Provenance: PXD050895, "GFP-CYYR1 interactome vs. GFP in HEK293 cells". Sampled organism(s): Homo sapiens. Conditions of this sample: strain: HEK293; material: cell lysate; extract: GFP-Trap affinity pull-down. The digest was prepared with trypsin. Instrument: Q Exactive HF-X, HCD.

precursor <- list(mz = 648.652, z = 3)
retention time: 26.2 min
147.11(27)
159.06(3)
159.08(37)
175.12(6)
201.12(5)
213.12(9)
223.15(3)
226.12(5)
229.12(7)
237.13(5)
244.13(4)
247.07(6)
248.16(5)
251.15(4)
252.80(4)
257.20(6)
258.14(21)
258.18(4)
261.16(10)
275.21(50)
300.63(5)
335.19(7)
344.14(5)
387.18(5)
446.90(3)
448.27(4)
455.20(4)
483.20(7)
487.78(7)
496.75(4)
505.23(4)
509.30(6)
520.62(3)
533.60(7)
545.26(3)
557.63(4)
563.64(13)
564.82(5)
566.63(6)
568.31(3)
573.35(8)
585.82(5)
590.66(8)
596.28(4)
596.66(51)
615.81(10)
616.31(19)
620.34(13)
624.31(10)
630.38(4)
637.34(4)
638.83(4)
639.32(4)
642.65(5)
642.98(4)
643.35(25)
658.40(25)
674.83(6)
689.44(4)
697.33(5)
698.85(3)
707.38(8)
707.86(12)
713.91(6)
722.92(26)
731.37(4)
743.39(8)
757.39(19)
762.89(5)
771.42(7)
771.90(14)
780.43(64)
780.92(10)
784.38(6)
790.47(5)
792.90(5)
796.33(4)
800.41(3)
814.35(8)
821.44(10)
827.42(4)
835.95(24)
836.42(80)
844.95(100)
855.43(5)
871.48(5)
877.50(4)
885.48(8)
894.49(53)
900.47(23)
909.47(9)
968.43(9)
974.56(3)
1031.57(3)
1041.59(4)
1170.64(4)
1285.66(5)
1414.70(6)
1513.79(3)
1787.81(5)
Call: MDVHITPGTHASEHAVNK, good, 90%
Modified residues: none | Elemental formula: C82H130N26O27S | Share of listed intensity explained: 10% | Bonds covered: 10 of 17 | Precursor neutral mass: 1942.934 Da | Stretches of unproven order: M1-D2, P7-T9, S12-V16
Fragment annotation: y1 147.11; y2 261.16; y7 784.38; y8 855.43; y9^2 496.75; y13^2 674.83; y14^2 731.37; y15^3 533.60; y16^3 566.63; b2 247.07; b4 483.20; b5 596.28; b6 697.33; b10^2 545.26; y2-17 244.13; a4 455.20; precursor-18^3 642.65; precursor-17^3 642.98